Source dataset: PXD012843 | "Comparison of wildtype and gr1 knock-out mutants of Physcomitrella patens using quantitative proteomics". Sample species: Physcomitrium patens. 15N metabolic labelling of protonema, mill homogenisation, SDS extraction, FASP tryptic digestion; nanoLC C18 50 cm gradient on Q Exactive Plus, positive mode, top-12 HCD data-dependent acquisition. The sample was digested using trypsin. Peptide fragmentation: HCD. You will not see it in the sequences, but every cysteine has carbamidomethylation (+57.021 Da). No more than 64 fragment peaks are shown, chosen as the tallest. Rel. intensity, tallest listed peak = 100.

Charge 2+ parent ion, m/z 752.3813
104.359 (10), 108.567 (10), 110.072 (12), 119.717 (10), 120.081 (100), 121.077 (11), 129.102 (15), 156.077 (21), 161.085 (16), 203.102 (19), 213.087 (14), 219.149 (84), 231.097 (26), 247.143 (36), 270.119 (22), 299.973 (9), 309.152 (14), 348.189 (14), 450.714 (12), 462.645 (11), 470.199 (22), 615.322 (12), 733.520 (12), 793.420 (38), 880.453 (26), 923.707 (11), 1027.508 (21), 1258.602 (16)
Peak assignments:
120.08,F immonium
219.15,a2+
793.42,y7+
247.14,b2+
231.10,TE internal
880.45,y8+
270.12,y2+
470.20,y4+
156.08,y1+
1027.51,y9+
203.10,TE-CO internal
213.09,TE-H2O internal
348.19,b3+
110.07,H immonium
Putative peptide: FVTEFSPILAENH, probability 99%
Modified residues: none | Formula: C70H102N16O21 | Theoretical neutral mass: 1502.7405 Da | Intensity explained: 73% | Bonds covered: 8 of 12 | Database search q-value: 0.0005 | Organism: Physcomitrium patens | Precursor neutral mass: 1502.748 Da | Cleavage: one end was not made by the enzyme | Stretches of unproven order: F1-V2, P7-L9, A10-E11